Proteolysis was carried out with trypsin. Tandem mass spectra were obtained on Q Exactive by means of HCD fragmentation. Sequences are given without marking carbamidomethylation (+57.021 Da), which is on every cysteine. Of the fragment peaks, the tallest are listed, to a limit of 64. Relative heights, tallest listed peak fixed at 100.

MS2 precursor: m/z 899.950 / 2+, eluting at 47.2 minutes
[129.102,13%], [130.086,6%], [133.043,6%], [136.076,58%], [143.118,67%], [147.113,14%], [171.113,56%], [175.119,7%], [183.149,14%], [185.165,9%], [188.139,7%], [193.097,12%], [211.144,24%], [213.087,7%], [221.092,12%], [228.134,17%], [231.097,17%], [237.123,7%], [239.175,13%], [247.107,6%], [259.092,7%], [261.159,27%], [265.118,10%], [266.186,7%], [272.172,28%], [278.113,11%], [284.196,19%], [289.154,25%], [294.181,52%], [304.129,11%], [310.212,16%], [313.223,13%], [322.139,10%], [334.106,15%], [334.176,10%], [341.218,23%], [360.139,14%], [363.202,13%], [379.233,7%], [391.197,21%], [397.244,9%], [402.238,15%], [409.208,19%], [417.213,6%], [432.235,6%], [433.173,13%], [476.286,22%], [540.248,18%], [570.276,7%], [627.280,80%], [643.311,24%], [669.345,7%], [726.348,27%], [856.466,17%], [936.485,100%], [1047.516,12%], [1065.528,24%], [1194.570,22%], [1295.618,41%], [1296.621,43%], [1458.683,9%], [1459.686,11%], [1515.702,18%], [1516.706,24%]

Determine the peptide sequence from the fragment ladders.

For the precursor at m/z 899.950 in charge state 2+, the neutral mass is 1797.885 Da.

In the y series, reading runs from the C-terminus and begins at water plus a proton (19.018):
y1 147.113: +128.095 = K
y2 294.181: +147.068 = F
y3 409.208: +115.027 = D
y4 540.248: +131.040 = M
y5 627.280: +87.032 = S
y6 726.348: +99.068 = V
y8 936.485: +210.137 = a gap, perhaps L/I + P
y9 1065.528: +129.043 = E
y10 1194.570: +129.042 = E
y11 1295.618: +101.048 = T
y12 1458.683: +163.065 = Y
y13 1515.702: +57.019 = G
MH+ minus the last y ion: 283.19 = an unassigned stretch

b series, N-terminal end first, starting from the mass of a proton (1.007):
b2 171.113: +170.106 = a gap, perhaps A + V, or G + L/I
b3 284.196: +113.083 = L/I
b4 341.218: +57.022 = G

That gives (170.106 Da)LGYTEE(210.137 Da)VSMDFK; these steps do not settle the rest. Leu and Ile weigh the same, so both are written L.

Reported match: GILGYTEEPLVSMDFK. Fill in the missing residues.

170.106: GI, 170.106 by calculation
210.137: PL, 210.137 by calculation
Peptide mass: 1797.886 Da (calculated).

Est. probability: 99%
Annotated peaks: y8 936.485, y5 627.280, a2 143.118, immonium Y 136.076, b2 171.113, y2 294.181, y11 isotope 1296.621, y11 1295.618, y6 726.348, y13 isotope 1516.706, int(PL) 211.144, int(PLVSMD) 643.311, y9 1065.528, b4 341.218, y10 1194.570, y3-H2O 391.197, b3 284.196, y3 409.208, y13 1515.702, y4 540.248, int(TE) 231.097, int(PLV) 310.212, int(SMD) 334.106, int(TEE) 360.139, int(PL-CO) 183.149, y1 147.113, int(VSMD) 433.173, y1-H2O 129.102, a4 313.223, int(GY-CO) 193.097, int(GY) 221.092, y9-H2O 1047.516, y12 isotope 1459.686, int(GYT-H2O) 304.129, int(GYT) 322.139, int(YT) 265.118, int(LGY) 334.176, int(PLVS) 397.244, y12 1458.683, int(TE-H2O) 213.087, b3-H2O 266.186, int(YT-CO) 237.123, int(EE) 259.092, int(YT-H2O) 247.107, y1-NH3 130.086